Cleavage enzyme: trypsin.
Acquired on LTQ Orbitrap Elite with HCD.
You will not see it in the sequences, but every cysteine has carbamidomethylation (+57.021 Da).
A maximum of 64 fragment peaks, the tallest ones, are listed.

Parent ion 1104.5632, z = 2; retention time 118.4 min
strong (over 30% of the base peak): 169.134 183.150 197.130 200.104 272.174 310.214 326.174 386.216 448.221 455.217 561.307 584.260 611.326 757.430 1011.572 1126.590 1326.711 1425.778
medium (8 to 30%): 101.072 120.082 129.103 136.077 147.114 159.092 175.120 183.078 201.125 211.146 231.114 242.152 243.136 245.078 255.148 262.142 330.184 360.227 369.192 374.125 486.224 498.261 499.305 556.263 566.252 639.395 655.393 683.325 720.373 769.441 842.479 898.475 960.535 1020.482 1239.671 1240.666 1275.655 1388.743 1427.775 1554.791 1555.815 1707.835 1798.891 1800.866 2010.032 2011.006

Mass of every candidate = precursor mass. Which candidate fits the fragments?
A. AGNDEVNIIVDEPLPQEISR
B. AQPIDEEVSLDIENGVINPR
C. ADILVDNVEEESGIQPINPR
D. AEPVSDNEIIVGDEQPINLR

Answer: B

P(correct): 99%
Peak identities: 101.072: Q immonium, 175.120: y1, 183.078: b2-NH3, 200.104: b2, 255.148: y2-NH3, 272.174: y2, 326.174: PID internal, 369.192: y3-NH3, 374.125: DEE internal, 386.216: y3, 455.217: PIDE internal, 499.305: y4, 584.260: PIDEE internal, 655.393: y6, 683.325: PIDEEV internal, 769.441: y7, 898.475: y8, 1011.572: y9, 1126.590: y10, 1239.671: y11, 1240.666: y11 isotope, 1326.711: y12, 1425.778: y13, 1798.891: y16